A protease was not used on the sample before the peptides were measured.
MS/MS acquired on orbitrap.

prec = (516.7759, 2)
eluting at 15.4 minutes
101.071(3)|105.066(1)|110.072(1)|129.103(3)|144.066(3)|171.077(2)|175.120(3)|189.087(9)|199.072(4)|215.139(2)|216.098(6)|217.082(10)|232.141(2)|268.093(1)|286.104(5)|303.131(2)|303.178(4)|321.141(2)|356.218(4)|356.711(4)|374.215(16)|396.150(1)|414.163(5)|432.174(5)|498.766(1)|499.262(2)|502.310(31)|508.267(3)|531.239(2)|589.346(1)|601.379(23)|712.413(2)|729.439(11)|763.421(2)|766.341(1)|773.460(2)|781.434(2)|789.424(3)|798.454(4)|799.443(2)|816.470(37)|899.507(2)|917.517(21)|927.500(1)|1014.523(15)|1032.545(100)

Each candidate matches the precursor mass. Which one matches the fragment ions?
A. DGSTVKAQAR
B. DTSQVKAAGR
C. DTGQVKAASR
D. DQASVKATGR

Candidate B. The b and y ions that match come to 4 for A, 12 for B, 4 for C and 3 for D.

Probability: 99%
Peak labels: 101.071 -> immonium Q | 175.120 -> y1+ | 189.087 -> a2+ | 199.072 -> b2-H2O+ | 216.098 -> int. SQ | 217.082 -> b2+ | 232.141 -> y2+ | 286.104 -> b3-H2O+ | 303.178 -> y3+ | 356.711 -> y7-NH3++ | 374.215 -> y4+ | 414.163 -> b4-H2O+ | 432.174 -> b4+ | 502.310 -> y5+ | 508.267 -> prec-NH3++ | 531.239 -> b5+ | 601.379 -> y6+ | 712.413 -> y7-NH3+ | 729.439 -> y7+ | 798.454 -> y8-H2O+ | 799.443 -> y8-NH3+ | 816.470 -> y8+ | 899.507 -> y9-H2O+ | 917.517 -> y9+ | 1032.545 -> prec+